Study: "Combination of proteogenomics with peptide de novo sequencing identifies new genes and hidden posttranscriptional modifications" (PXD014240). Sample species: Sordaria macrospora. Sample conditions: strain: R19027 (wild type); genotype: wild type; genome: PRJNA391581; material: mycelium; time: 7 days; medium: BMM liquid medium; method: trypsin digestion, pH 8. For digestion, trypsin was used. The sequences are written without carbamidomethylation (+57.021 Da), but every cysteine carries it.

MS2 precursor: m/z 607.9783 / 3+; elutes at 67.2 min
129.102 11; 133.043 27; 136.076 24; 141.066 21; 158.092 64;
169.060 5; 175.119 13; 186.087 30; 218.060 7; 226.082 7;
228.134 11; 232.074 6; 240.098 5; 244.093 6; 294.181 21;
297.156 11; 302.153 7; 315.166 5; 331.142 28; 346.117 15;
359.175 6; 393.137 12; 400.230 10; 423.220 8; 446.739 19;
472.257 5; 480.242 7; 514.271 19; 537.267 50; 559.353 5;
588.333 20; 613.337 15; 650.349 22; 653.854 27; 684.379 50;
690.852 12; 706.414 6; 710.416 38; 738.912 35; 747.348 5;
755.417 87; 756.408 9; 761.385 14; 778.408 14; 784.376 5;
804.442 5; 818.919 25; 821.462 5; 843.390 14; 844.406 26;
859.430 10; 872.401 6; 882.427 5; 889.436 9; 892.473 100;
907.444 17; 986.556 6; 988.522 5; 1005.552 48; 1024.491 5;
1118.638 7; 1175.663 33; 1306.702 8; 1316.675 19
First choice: NACGLMGLLHAAVNGPAR
ID confidence: 0.99
Molecular formula: C76H128N26O22S2 | Share of listed intensity explained: 61% | Cleavages seen: 13 of 17 | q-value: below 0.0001 | Observed mass: 1820.913 Da
Ions assigned: y1 = 175.12, y4 = 400.23, y5 = 514.27, y6 = 613.34, y7 = 684.38, y8 = 755.42, y9 = 892.47, y9(2+) = 446.74, y10 = 1005.55, y11 = 1118.64, y12 = 1175.66, y12(2+) = 588.33, y13 = 1306.70, y13(2+) = 653.85, y15(2+) = 738.91, y16(2+) = 818.92, b2 = 186.09, b3 = 346.12, y10-NH3 = 988.52, b2-NH3 = 169.06, a2 = 158.09, internal CG = 218.06, internal AC = 232.07, internal GLM = 302.15, internal CGL = 331.14, internal GLMG = 359.18, imm. C(cam) = 133.04
Likely also present: INSIGSETLEQIGGEFK, charge 3, m/z 607.98; its peaks: b2 = 228.13, y2 = 294.18, b3 = 315.17, y3 = 423.22, y4 = 480.24, y5 = 537.27, y6 = 650.35, y7 = 778.41, y8 = 907.44